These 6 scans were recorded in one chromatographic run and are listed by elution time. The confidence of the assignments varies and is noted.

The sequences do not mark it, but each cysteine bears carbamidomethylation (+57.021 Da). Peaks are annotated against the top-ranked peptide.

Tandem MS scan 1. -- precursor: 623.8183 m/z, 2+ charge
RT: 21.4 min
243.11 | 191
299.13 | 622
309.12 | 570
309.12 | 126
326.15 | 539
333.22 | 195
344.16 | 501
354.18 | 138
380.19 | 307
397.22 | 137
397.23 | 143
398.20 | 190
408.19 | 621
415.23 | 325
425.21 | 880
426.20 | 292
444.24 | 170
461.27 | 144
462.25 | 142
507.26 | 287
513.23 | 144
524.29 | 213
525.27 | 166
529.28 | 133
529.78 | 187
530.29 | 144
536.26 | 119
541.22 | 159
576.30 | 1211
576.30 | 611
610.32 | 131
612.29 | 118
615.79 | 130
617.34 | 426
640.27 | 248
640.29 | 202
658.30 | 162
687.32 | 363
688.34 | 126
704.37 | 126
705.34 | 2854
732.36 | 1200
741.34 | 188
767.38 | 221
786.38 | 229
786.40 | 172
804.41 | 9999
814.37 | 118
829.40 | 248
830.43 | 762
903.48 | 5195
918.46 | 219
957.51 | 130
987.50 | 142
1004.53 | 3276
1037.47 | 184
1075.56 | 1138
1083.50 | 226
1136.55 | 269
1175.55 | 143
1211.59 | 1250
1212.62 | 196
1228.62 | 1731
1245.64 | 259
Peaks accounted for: 333.22 is y3, 462.25 is y4, 576.30 is y5, 705.34 is y6, 804.41 is y7, 903.48 is y8, 1004.53 is y9, 1075.56 is y10, 243.11 is b3, 344.16 is b4, 786.40 is y7-H2O, 987.50 is y9-NH3, 529.28 is y10-H2O²⁺, 529.78 is y10-NH3²⁺, 326.15 is b4-H2O, 425.21 is b5-H2O, 426.20 is b5-NH3, 524.29 is b6-H2O, 525.27 is b6-NH3, 1083.50 is b11-NH3
Suggested sequence: GNATVVENQ[Deamidated]SVK, 60% / GNATVVEN[Deamidated]QSVK, 40%
Organism: Chryseobacterium nematophagum

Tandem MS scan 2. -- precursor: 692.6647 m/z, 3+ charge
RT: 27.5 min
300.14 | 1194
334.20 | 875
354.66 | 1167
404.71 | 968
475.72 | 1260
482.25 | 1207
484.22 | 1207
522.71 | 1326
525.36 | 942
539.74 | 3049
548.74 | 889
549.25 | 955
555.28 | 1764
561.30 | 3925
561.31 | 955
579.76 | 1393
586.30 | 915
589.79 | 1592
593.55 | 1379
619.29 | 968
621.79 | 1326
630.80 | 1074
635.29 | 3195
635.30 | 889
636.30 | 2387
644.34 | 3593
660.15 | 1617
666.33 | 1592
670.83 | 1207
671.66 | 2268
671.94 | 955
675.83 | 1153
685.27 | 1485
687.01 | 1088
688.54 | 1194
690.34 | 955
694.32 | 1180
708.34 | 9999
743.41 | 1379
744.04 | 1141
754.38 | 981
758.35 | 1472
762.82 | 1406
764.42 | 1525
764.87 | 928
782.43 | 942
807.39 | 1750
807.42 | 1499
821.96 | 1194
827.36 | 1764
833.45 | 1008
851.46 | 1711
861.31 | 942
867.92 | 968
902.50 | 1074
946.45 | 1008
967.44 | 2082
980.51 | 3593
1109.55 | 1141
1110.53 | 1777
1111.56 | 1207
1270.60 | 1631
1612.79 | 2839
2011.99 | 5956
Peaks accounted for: 548.74 is y10²⁺, 1110.53 is b10, 690.34 is y6-H2O
Suggested sequence: SPNIFFSSVMAADDAFLDK as its M+1 isotope, 50% / SSSRYGQHGSGSRQSSGHGR as its M+1 isotope, 15% / none of these, 35%

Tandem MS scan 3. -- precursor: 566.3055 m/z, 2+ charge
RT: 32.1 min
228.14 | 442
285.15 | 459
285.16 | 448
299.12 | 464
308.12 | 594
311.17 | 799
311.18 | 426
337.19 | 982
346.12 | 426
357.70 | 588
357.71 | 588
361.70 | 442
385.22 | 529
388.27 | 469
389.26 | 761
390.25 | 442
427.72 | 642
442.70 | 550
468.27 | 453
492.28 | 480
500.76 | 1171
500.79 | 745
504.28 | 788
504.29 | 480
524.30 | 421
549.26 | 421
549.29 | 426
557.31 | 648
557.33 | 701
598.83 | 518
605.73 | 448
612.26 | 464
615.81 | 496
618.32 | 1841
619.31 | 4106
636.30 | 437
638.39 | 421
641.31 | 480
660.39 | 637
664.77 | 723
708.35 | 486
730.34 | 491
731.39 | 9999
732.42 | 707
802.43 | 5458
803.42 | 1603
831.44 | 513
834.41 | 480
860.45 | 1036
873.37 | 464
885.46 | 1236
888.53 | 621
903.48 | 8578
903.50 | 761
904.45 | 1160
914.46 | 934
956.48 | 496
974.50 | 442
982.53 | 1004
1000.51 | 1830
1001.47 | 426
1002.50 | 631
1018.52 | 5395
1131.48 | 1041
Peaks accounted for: 389.26 is y3, 504.28 is y4, 619.31 is y5, 803.42 is y7, 1018.52 is y9, 228.14 is b2, 357.70 is y6-H2O²⁺, 1000.51 is y9-H2O, 500.76 is y9-H2O²⁺, 311.17 is b3-H2O
Suggested sequence: INTALDN[Deamidated]TLR, 95%
Formula: C47H82N14O18; Calculated monoisotopic mass: 1130.5932 Da; Organism: Chryseobacterium nematophagum; Residues whose order the peaks leave open: A4-L5, T8-R10

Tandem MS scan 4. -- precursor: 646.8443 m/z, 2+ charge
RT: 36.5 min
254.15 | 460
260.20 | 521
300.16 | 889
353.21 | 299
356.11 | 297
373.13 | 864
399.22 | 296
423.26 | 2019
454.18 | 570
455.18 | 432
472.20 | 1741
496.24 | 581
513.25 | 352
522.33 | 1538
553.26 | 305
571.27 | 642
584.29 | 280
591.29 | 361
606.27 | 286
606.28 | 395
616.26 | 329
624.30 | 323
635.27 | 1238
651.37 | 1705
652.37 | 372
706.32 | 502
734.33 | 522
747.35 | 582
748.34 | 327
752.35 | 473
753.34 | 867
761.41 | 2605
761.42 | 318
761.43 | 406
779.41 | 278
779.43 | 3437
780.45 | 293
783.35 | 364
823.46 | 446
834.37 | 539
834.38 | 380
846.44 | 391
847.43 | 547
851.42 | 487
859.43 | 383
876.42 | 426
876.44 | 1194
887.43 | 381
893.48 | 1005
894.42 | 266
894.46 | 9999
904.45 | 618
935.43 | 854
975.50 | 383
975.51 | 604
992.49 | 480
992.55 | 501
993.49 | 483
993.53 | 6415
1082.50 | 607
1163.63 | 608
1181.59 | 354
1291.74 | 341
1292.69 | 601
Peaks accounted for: 260.20 is y2, 423.26 is y3, 522.33 is y4, 651.37 is y5, 779.43 is y6, 894.46 is y7, 993.53 is y8, 1163.63 is y10, 300.16 is b3, 399.22 is b4, 496.24 is b5-H2O, 624.30 is b6-H2O, 753.34 is b7-H2O, 373.13 is int(N[Deamidated]QQ[Deamidated]), 472.20 is int(VN[Deamidated]QQ[Deamidated])
Suggested sequence: EGIVN[Deamidated]QQ[Deamidated]VYLK, 98%
Formula: C58H93N13O20; Calculated monoisotopic mass: 1291.6660 Da; Organism: Chryseobacterium nematophagum; Residues whose order the peaks leave open: G2-I3, L10-K11

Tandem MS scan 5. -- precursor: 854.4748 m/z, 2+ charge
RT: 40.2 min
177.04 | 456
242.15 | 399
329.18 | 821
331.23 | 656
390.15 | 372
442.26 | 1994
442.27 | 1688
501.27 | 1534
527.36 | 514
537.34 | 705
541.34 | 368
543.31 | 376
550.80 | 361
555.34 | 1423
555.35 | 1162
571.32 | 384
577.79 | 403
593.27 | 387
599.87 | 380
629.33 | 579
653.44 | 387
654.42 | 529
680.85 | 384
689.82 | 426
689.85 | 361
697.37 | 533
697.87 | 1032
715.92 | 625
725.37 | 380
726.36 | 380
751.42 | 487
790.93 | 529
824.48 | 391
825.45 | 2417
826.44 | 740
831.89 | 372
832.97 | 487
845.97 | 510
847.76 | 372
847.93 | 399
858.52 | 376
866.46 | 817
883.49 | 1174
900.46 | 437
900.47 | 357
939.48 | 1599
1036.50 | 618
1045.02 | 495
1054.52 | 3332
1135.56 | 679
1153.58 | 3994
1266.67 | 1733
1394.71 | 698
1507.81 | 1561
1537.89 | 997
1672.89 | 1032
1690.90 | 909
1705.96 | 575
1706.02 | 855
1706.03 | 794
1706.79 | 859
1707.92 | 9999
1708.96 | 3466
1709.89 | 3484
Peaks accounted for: no assignments
Suggested sequence: unknown

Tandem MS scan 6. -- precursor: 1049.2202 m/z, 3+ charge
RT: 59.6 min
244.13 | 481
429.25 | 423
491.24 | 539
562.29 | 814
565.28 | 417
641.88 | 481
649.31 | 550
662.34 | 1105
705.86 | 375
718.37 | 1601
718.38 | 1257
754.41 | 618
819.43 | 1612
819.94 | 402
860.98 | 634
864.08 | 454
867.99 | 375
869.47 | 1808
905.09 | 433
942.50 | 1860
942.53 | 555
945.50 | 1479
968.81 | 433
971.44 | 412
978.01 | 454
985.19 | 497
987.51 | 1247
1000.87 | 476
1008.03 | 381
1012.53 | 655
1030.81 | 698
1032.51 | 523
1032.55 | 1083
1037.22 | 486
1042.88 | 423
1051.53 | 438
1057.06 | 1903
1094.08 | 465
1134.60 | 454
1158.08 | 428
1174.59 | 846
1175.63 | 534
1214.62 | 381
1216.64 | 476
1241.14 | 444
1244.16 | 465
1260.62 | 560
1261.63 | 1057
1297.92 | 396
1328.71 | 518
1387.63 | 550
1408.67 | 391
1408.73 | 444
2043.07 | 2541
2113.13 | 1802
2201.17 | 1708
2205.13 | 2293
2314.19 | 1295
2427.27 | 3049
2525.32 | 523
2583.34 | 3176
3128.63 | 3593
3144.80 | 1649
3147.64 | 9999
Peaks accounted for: 491.24 is y4, 562.29 is y5, 718.37 is y7, 945.50 is y9, 1032.55 is y10, 1174.59 is y12, 1261.63 is y13, 1408.73 is y14, 754.41 is y15²⁺, 819.43 is b15²⁺, 942.50 is b17²⁺, 2113.13 is b20, 1057.06 is b20²⁺, 2314.19 is b22, 2427.27 is b23, 2583.34 is b25, 1012.53 is b19-H2O²⁺, 1042.88 is precursor-H2O³⁺
Suggested sequence: IKPSTVHSAFQIDNVVFSAASNLGVADQTK as its M+1 isotope, 65% / IKPSTVHSAFQ[Deamidated]IDNVVFSAASNLGVADQTK, 15% / IKPSTVHSAFQIDN[Deamidated]VVFSAASNLGVADQTK, 10% / none of these, 10%
Organism: Chryseobacterium nematophagum

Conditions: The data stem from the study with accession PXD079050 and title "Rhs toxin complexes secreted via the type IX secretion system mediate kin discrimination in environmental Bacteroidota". Sample origin: Chryseobacterium nematophagum. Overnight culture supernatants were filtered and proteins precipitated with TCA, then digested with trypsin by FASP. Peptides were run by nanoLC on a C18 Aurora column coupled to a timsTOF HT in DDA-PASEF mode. Protease: trypsin. Instrument of acquisition: timsTOF HT.